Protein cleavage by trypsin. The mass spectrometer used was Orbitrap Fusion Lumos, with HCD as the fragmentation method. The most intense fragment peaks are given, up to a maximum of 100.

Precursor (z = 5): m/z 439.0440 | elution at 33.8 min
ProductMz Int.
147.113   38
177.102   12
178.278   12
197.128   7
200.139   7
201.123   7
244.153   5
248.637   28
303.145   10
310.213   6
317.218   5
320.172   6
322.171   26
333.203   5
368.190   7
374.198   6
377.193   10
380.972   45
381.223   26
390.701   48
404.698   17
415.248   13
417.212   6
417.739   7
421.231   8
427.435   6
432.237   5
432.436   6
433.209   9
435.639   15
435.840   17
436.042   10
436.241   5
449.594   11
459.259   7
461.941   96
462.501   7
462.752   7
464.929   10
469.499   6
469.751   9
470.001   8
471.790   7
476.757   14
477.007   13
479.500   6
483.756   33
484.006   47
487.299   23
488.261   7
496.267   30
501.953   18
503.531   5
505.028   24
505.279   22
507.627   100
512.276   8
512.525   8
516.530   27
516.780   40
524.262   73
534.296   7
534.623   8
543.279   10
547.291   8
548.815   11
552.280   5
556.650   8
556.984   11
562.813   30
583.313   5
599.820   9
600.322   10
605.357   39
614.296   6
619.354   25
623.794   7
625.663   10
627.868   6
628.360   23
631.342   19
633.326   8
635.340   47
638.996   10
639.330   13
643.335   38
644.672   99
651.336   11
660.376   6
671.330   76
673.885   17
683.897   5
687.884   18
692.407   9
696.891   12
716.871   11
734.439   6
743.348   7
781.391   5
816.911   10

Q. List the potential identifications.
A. YRGFFHGVREIVREQGLK (0.99)

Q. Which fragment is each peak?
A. {"147.113": "y1", "317.218": "y3", "415.248": "y7^2+", "471.790": "y8^2+", "692.407": "y12^2+", "461.941": "y12^3+", "507.627": "y13^3+", "556.650": "y14^3+", "320.172": "b2", "377.193": "b3", "524.262": "b4", "671.330": "b5", "404.698": "b6^2+", "433.209": "b7^2+", "374.198": "b9^3+", "417.212": "b10^3+", "625.663": "b15^3+", "644.672": "b16^3+", "605.357": "y10-H2O^2+", "683.897": "y12-NH3^2+", "303.145": "b2-NH3", "552.280": "b9-NH3^2+", "496.267": "a4", "643.335": "a5", "435.639": "prec-NH3^5+", "435.840": "prec-NH3^5+ isotope", "436.042": "prec-NH3^5+ 2nd isotope", "436.241": "prec-NH3^5+ 3rd isotope", "556.984": "y14^3+ isotope"}

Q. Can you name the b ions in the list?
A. b2, b3, b4, b5, b6, b7, b9, b10, b15 and b16.

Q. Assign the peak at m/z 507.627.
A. The peak at m/z 507.627 belongs to y13^3+, i.e. the last 13 residues (HGVREIVREQGLK), charge 3+.

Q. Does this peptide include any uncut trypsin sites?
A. 3 missed: after R2, R9 and R13.